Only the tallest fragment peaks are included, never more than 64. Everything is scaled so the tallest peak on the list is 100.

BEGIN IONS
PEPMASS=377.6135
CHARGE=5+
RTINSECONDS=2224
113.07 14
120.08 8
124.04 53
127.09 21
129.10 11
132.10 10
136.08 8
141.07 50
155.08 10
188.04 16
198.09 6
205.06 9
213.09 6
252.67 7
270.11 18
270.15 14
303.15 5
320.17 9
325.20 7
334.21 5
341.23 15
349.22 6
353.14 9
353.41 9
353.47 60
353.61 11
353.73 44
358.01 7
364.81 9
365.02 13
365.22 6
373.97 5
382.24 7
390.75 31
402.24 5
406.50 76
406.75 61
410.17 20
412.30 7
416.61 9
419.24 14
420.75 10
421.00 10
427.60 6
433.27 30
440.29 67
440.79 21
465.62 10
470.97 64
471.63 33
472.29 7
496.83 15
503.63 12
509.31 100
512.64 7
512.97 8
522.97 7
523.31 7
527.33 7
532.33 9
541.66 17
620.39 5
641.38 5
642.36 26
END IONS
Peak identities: {"y1": 132.10, "imm. Y": 136.08, "b2-CH4SO": 141.07, "b3-CH4SO": 198.09, "b2": 205.06, "internal GPD": 270.11, "parent-CH4SO⁵⁺": 364.81, "parent-CH4SO⁵⁺ iso1": 365.02, "parent-CH4SO⁵⁺ iso2": 365.22, "y6-NH3²⁺": 382.24, "y6²⁺": 390.75, "b5-CH4SO": 410.17, "y10³⁺": 416.61, "internal YRV": 419.24, "y11³⁺": 470.97, "y8²⁺": 496.83, "y12³⁺": 509.31, "internal YRVL": 532.33, "y13³⁺": 541.66}
Candidate sequences:
* GM[+15.9949]GPDYRVLVHRARKL	firm
Chemical formula: C82H138N28O21S | Calculated mass: 1883.0312 Da | Mass error: -0.0 ppm | Cleavages seen: 8 of 15 | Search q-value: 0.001 | Source protein: Proteasome subunit alpha type-2 (PSMA2, P25787) | Protein's organism: Homo sapiens | Stretches of unproven order: G1-M2, R7-V8, L9-V10, H11-K15

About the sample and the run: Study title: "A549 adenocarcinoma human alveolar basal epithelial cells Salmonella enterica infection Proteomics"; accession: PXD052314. The study's record names Escherichia coli and Homo sapiens. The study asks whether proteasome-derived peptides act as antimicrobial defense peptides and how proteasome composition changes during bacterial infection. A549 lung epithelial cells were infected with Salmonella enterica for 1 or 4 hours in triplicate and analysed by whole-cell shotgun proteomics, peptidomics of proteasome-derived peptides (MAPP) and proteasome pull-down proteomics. The sample: strain: A549; material: cells. The samples were not digested with a protease. Instrument = Orbitrap Exploris 480; fragmentation = HCD.